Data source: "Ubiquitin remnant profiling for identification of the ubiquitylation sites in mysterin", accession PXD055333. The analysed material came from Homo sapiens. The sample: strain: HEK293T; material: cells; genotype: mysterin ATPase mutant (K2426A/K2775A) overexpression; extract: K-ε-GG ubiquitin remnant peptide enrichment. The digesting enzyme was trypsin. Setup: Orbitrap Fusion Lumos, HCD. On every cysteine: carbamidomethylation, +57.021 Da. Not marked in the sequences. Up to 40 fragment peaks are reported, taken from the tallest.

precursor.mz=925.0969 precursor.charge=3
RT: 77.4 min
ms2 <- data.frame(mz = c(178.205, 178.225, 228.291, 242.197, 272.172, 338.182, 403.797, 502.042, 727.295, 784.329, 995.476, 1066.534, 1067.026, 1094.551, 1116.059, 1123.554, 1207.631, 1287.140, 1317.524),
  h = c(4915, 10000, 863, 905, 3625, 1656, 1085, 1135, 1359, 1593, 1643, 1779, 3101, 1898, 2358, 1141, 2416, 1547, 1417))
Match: (+42.01)-SSACDAGDHYPLHLLVWK(+114.04)NDYR (0.60)
Measured neutral mass: 2772.269 Da
Annotation: {"y2": 338.182, "y6": 995.476, "y7": 1094.551, "y8": 1207.631, "b13²⁺": 727.295}